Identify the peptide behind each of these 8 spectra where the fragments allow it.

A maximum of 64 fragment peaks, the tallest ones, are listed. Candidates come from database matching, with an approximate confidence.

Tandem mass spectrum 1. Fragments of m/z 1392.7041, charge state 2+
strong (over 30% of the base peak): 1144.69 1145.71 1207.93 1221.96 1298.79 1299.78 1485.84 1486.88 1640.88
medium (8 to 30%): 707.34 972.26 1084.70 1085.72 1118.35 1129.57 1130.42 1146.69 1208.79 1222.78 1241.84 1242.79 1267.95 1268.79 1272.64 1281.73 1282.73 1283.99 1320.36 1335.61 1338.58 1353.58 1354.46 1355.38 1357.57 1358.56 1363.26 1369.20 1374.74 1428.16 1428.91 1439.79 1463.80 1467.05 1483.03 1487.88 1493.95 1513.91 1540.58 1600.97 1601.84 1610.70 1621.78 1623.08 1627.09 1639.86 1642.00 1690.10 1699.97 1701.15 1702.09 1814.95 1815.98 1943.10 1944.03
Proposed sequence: ILDAISIDKDVDGFHPLNIGC(+57.02)LAMR selected as M+1 0.99
Molecular formula: C122H199N33O37S2; Backbone bonds with an ion: 10 of 24; Species: Chlamydomonas reinhardtii; Neutral mass: 2783.394 Da (M+1 peak)
Ion assignments:
* 707.34 = y6
* 972.26 = y17++
* 1084.70 = b10
* 1085.72 = b10 isotope
* 1129.57 = y20++
* 1144.69 = y10
* 1145.71 = y10 isotope
* 1221.96 = y22++
* 1281.73 = y11
* 1282.73 = y11 isotope
* 1298.79 = b12
* 1299.78 = b12 isotope
* 1485.84 = y13
* 1486.88 = y13 isotope
* 1600.97 = y14
* 1601.84 = y14 isotope
* 1639.86 = b15
* 1640.88 = b15 isotope
* 1699.97 = y15
* 1701.15 = y15 isotope
* 1814.95 = y16
* 1815.98 = y16 isotope
* 1943.10 = y17
* 1944.03 = y17 isotope

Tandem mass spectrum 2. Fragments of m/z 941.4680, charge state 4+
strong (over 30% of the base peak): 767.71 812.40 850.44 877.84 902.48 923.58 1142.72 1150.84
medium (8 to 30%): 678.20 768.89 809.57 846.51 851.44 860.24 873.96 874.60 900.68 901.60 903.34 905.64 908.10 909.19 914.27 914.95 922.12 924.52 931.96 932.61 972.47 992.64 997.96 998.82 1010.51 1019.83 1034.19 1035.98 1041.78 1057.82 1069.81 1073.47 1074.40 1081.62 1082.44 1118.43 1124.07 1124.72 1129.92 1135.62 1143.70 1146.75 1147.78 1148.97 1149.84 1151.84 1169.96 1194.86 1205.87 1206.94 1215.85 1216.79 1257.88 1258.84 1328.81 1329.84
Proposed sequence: GVVHQAAAEEAGSC(+57.02)HLTVSTYQHWTVGNLLGEVIK selected as M+1 0.98
Molecular formula: C165H257N47O52S; Backbone bonds with an ion: 6 of 34; Species: Chlamydomonas reinhardtii; Neutral mass: 3761.843 Da (M+1 peak)
Ion assignments:
* 809.57 = b16++
* 812.40 = b23+++
* 860.24 = b17++
* 1041.78 = y10
* 1073.47 = y19++ or b30+++
* 1142.72 = y11
* 1143.70 = y11 isotope
* 1148.97 = b22++
* 1328.81 = y12
* 1329.84 = y12 isotope

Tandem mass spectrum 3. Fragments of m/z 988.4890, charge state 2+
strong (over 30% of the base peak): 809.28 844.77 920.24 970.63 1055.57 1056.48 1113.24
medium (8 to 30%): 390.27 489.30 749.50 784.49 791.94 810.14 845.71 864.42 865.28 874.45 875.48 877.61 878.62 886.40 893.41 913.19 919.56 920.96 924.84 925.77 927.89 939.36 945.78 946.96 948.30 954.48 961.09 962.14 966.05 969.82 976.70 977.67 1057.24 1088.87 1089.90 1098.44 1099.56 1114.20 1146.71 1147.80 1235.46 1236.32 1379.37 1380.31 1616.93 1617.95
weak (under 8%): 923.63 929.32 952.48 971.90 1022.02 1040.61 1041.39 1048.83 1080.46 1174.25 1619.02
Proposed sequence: WTAPDEEGLVQFLVNEK selected as M+1 0.99
Molecular formula: C90H135N21O29; Backbone bonds with an ion: 9 of 16; Species: Chlamydomonas reinhardtii; Neutral mass: 1974.963 Da (M+1 peak)
Ion assignments:
* 390.27 = y3
* 489.30 = y4
* 749.50 = y6
* 809.28 = y14++
* 844.77 = y15++
* 877.61 = y7
* 878.62 = y7 isotope
* 886.40 = b8
* 976.70 = y8
* 977.67 = y8 isotope
* 1080.46 = b10-H2O
* 1146.71 = y10
* 1147.80 = y10 isotope
* 1616.93 = y14
* 1617.95 = y14 isotope

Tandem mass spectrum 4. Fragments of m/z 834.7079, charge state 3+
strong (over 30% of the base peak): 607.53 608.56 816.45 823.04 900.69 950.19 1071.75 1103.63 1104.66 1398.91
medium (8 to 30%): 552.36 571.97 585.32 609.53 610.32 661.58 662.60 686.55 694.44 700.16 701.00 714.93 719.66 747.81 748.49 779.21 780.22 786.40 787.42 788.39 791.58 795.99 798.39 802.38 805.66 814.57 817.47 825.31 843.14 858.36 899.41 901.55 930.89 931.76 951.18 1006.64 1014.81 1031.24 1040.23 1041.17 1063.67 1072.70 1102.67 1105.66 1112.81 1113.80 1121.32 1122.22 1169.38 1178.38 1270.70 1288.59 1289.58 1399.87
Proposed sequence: EMVNEVDKNNDGRVDYAEFEK selected as M+1 0.98
Molecular formula: C105H161N29O40S; Backbone bonds with an ion: 11 of 20; Species: Chlamydomonas reinhardtii; Neutral mass: 2501.102 Da (M+1 peak)
Ion assignments:
* 552.36 = y4
* 585.32 = b5-H2O
* 607.53 = y10++
* 779.21 = y13++
* 786.40 = y6
* 843.14 = y14++
* 900.69 = y15++
* 950.19 = y16++
* 1014.81 = y17++
* 1040.23 = b18++
* 1071.75 = y18++
* 1121.32 = y19++
* 1288.59 = b11
* 1289.58 = b11 isotope

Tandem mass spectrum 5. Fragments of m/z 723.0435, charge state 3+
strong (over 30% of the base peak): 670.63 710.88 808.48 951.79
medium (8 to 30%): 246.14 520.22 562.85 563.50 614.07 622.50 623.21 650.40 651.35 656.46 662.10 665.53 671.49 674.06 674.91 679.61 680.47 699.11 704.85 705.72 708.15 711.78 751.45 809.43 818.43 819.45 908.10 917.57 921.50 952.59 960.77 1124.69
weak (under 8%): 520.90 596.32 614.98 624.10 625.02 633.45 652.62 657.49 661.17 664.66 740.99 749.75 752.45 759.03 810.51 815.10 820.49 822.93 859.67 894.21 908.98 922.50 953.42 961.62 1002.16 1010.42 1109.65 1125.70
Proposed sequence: QASHLLKYDSTLGTFAADVK selected as M+2 0.75; Q(+0.98)ASHLLKYDSTLGTFAADVK selected as M+1 0.10
Species: Chlamydomonas reinhardtii; Neutral mass: 2166.109 Da (M+2 peak)
Ion assignments, assuming the first:
* 246.14 = y2
* 563.50 = b10-H2O++
* 614.07 = b11-H2O++
* 623.21 = b11++
* 650.40 = y6 or b6
* 670.63 = b12-H2O++
* 679.61 = b12++
* 699.11 = b13-H2O++
* 708.15 = b13++
* 751.45 = y7
* 752.45 = y7 isotope
* 808.48 = y8
* 809.43 = y8 isotope
* 815.10 = y15++
* 921.50 = y9
* 922.50 = y9 isotope
* 951.79 = b18-H2O++
* 960.77 = b18++
* 1109.65 = y11

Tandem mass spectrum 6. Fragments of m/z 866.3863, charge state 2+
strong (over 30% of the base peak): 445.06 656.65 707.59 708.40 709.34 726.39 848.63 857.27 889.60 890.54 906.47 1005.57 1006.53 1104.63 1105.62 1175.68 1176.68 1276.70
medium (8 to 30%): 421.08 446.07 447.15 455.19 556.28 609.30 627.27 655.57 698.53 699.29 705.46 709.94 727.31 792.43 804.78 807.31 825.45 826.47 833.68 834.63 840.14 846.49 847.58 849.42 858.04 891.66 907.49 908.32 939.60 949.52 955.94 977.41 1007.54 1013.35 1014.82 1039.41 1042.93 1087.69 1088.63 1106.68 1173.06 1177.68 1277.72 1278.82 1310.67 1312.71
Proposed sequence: MGEHTAVVNSC(+57.02)C(+57.02)PLR selected as M+1 0.99
Molecular formula: C69H115N23O23S3; Backbone bonds with an ion: 8 of 14; Species: Chlamydomonas reinhardtii; Neutral mass: 1730.758 Da (M+1 peak)
Ion assignments:
* 455.19 = b4
* 556.28 = b5
* 609.30 = b6-H2O
* 627.27 = b6
* 705.46 = y5
* 707.59 = y12++
* 726.39 = b7
* 727.31 = b7 isotope
* 792.43 = y6
* 825.45 = b8
* 826.47 = b8 isotope
* 857.27 = precursor-H2O++
* 906.47 = y7
* 907.49 = y7 isotope
* 939.60 = b9
* 1005.57 = y8
* 1006.53 = y8 isotope
* 1104.63 = y9
* 1105.62 = y9 isotope
* 1175.68 = y10
* 1176.68 = y10 isotope
* 1276.70 = y11
* 1277.72 = y11 isotope

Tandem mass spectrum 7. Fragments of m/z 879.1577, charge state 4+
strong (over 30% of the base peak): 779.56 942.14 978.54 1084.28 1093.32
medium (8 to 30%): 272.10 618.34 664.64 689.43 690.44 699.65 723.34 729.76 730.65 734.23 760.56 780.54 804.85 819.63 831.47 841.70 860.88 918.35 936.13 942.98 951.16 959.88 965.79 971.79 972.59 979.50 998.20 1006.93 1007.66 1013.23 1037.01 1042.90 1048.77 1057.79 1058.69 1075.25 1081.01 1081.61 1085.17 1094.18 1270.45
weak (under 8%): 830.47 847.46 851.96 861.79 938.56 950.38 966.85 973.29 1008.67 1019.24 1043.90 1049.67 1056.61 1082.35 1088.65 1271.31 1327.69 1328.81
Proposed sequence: EQVADQHTDRWLYDALATAPAADVNAAC(+57.02)ADPR selected as M+2 0.85
Molecular formula: C149H227N45O52S; Backbone bonds with an ion: 13 of 31; Species: Chlamydomonas reinhardtii; Neutral mass: 3512.602 Da (M+2 peak)
Ion assignments:
* 272.10 = y2
* 618.34 = y5
* 664.64 = y13++
* 689.43 = y6
* 690.44 = y6 isotope
* 760.56 = y7
* 830.47 = y23+++
* 847.46 = b23+++
* 918.35 = b25+++
* 942.14 = b26+++
* 965.79 = b27+++
* 971.79 = b16++
* 998.20 = b17-H2O++
* 1006.93 = b17++
* 1019.24 = b28+++
* 1042.90 = b29+++
* 1048.77 = b18-H2O++
* 1057.79 = b18++
* 1084.28 = b19-H2O++
* 1088.65 = y10
* 1093.32 = b19++
* 1270.45 = b23++
* 1327.69 = y13
* 1328.81 = y13 isotope

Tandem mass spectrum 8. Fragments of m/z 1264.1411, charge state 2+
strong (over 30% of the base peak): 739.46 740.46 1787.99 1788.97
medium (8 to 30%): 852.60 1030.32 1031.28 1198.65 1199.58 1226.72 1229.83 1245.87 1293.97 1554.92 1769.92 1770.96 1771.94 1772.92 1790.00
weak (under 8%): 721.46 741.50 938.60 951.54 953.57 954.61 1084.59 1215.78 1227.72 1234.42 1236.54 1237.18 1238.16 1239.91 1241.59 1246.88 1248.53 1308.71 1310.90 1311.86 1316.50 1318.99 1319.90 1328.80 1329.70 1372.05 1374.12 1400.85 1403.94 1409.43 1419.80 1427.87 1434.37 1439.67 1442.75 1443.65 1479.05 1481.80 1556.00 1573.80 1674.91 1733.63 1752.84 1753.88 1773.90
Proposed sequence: GGINVLEASMDQLNMTLPPWAIR selected as M+1 0.90
Molecular formula: C111H180N30O33S2; Backbone bonds with an ion: 7 of 22; Species: Chlamydomonas reinhardtii; Neutral mass: 2526.268 Da (M+1 peak)
Ion assignments:
* 721.46 = y6-H2O
* 739.46 = y6
* 740.46 = y6 isotope
* 852.60 = y7
* 953.57 = y8
* 1084.59 = y9
* 1198.65 = y10
* 1199.58 = y10 isotope
* 1328.80 = b13
* 1329.70 = b13 isotope
* 1442.75 = b14
* 1443.65 = b14 isotope
* 1554.92 = y13
* 1556.00 = y13 isotope
* 1573.80 = b15
* 1674.91 = b16
* 1769.92 = b17-H2O
* 1770.96 = b17-NH3
* 1771.94 = b17-NH3 isotope
* 1772.92 = y15
* 1773.90 = y15 isotope
* 1787.99 = b17
* 1788.97 = b17 isotope

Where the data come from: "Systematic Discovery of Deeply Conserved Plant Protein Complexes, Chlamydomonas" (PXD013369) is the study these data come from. Sample organism: Chlamydomonas reinhardtii. Sample conditions: run type: fraction series; strain: UTEX 2337 (cell wall-less); material: whole cells; extract: nuclear extract (CelLytic PN kit); method: size exclusion fractionation (BioSep-SEC-s4000), Orbitrap Fusion; fraction: 34. Proteolytic enzyme: trypsin. Fragment tolerance: 0.5 m/z.